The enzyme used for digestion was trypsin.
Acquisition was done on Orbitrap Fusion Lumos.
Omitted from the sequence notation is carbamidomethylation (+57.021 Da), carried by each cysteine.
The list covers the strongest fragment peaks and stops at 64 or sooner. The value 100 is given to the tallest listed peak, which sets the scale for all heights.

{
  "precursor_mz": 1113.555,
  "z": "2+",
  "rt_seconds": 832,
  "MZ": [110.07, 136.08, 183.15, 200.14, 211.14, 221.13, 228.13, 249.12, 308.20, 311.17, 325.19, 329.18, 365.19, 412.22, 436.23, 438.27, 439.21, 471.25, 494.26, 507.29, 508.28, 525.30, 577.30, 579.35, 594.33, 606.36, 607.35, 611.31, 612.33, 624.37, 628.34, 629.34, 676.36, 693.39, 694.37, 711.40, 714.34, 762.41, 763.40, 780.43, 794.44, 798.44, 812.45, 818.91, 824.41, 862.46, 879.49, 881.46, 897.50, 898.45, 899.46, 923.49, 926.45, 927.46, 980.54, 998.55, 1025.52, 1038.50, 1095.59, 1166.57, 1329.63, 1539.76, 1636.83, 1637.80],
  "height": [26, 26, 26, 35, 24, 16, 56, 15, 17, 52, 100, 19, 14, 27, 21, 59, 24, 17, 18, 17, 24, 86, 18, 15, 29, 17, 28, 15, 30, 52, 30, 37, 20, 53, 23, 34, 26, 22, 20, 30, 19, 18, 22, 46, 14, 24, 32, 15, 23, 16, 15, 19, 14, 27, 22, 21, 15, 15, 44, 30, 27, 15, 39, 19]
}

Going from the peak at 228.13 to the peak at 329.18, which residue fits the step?
The residue matching the gap of 101.05 is threonine (T), residue mass 101.05.

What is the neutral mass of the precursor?
The value is 2225.095 Da, the product of (m/z − 1.00728) and 2.

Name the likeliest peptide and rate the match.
{"NLTFNPPIYGADVNGTLYEK": "near certain, 99%"}

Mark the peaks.
Imm-Y 136.08, a2 200.14, b2 228.13, int(PPI) 308.20, b3-H2O 311.17, b3 329.18, y3 439.21, y15 2+ 818.91, y7 824.41, y8 923.49, y9 1038.50, y11 1166.57, y12 1329.63, y14 1539.76, y15 1636.83
Likely interfering peptide: NLHAFSVEPLLIYPTHYTGDDGYVSDTETSVVWNNEHVK (4+, m/z 1112.54): b3 365.19, b4 436.23, b8 898.45, y7 926.45, y8 1025.52